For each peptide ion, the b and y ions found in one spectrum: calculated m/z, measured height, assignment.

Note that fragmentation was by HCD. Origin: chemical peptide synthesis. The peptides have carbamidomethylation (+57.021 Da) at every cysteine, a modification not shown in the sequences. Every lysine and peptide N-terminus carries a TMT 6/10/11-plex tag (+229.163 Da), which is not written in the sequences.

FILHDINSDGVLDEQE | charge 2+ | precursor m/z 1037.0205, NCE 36
148.060 7 y1
276.119 14 y2
377.239 27 b1
405.162 2 y3
490.323 54 b2
585.329 18 b8++
603.407 71 b3
633.273 1 y5
642.843 38 b9++
671.354 100 b10++
720.888 14 b11++
740.466 31 b4
777.430 2 b12++
834.943 9 b13++
855.493 73 b5
899.465 2 b14++
968.577 18 b6
1082.620 14 b7
1169.652 2 b8
1284.679 7 b9
1341.700 6 b10
1440.768 3 b11

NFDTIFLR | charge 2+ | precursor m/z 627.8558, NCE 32
175.119 78 y1
288.203 6 y2
344.213 22 b1
435.271 7 y3
491.282 8 b2
548.355 5 y4
606.308 100 b3
649.403 98 y5
707.356 46 b4
764.430 11 y6
820.440 72 b5
911.499 18 y7
967.509 55 b6
1080.593 24 b7

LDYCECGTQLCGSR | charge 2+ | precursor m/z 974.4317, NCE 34
175.119 19 y1
262.151 3 y2
319.172 11 y3
343.254 36 b1
458.281 100 b2
479.203 14 y4
592.287 8 y5
621.345 14 b3
720.346 5 y6
781.375 11 b4
821.393 5 y7
878.415 12 y8
910.418 22 b5
1038.446 18 y9
1070.448 9 b6
1127.470 7 b7
1167.488 9 y10
1228.518 8 b8
1327.519 9 y11
1356.576 9 b9
1469.660 4 b10
1490.582 23 y12
1605.609 10 y13

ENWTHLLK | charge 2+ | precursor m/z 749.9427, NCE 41
359.213 37 b1
376.276 100 y1
473.256 40 b2
489.360 56 y2
602.444 48 y3
659.335 34 b3
739.503 25 y4
760.383 54 b4
840.550 14 y5
897.442 49 b5
1010.526 32 b6

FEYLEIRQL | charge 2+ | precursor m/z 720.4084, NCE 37
132.102 3 y1
260.160 11 y2
377.239 37 b1
416.262 35 y3
506.281 60 b2
529.346 100 y4
590.832 58 b7++
654.861 9 b8++
658.388 10 y5
669.345 61 b3
771.472 10 y6
782.429 49 b4
911.471 96 b5
934.536 24 y7
1024.555 15 b6
1063.578 17 y8

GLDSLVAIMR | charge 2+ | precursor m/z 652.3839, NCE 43
175.119 100 y1
287.192 25 b1
306.159 14 y2
400.276 15 b2
419.243 9 y3
490.281 7 y4
515.303 53 b3
589.349 9 y5
602.335 51 b4
702.433 12 y6
715.419 86 b5
789.465 62 y7
814.487 53 b6
885.524 53 b7
904.492 11 y8
998.608 6 b8
1129.649 9 b9

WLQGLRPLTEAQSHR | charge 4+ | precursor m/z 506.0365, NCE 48
156.593 12 y2++
175.119 100 y1
200.109 6 y3++
264.138 1 y4++
312.178 26 y2
364.178 4 y6++
399.210 60 y3
416.250 67 b1
492.303 32 b6++
527.268 25 y4
529.334 36 b2
540.829 9 b7++
597.371 11 b8++
598.306 17 y5
647.895 5 b9++
657.392 14 b3
682.873 2 y12++
712.417 8 b10++
714.414 16 b4
727.348 5 y6
827.498 7 b5
1038.533 2 y9

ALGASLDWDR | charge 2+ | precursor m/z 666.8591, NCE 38
175.119 93 y1
290.146 6 y2
301.207 47 b1
414.291 23 b2
471.313 16 b3
476.225 100 y3
542.350 19 b4
591.252 3 y4
629.382 24 b5
704.336 2 y5
742.466 8 b6
791.368 3 y6
857.493 55 b7
862.405 3 y7
919.427 13 y8
1032.511 11 y9
1043.572 2 b8
1158.599 12 b9